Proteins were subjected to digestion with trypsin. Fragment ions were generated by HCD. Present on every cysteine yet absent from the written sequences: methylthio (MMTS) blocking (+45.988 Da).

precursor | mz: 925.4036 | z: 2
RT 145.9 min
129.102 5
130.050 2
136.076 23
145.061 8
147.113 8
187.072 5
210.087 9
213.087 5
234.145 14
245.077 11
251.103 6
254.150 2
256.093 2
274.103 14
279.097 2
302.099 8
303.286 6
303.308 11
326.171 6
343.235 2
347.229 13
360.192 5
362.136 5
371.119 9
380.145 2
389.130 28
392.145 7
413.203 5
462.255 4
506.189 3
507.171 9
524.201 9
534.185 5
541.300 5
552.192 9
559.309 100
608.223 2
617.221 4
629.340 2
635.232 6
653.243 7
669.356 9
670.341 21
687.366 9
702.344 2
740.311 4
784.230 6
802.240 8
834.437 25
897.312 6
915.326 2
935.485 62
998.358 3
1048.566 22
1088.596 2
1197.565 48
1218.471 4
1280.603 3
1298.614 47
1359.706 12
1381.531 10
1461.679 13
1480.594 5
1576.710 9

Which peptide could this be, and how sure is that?
SGEDYTCITFQPDLSK
P(correct): 0.99
Runners-up: none

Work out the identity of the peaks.
y1 +K at 147.113, y2 +S at 234.145, y3 +L at 347.229, y4 +D at 462.255, y5 +P at 559.309, y6 +Q at 687.366, y7 +F at 834.437, y8 +T at 935.485, y9 +I at 1048.566, y10 +C at 1197.565, y11 +T at 1298.614, y12 +Y at 1461.679, y13 +D at 1576.710, b2 +SG at 145.061, b3 +E at 274.103, b4 +D at 389.130, b5 +Y at 552.192, b6 +T at 653.243, b7 +C at 802.240, b8 +I at 915.326, y1-H2O at 129.102, y5-H2O at 541.300, y6-H2O at 669.356, y6-NH3 at 670.341, y11-H2O at 1280.603, b3-H2O at 256.093, b4-H2O at 371.119, b5-H2O at 534.185, b6-H2O at 635.232, b7-H2O at 784.230, b8-H2O at 897.312, b9-H2O at 998.358, a5 at 524.201, int. GE at 187.072, int. PD at 213.087, int. ED at 245.077, int. DY-CO at 251.103, int. DY at 279.097, int. GED at 302.099, int. PDL at 326.171, int. DYT-H2O at 362.136, int. DYT at 380.145, int. PDLS at 413.203, imm Y at 136.076

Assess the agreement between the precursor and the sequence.
We calculate m/z 925.4028, so the error is +0.9 ppm.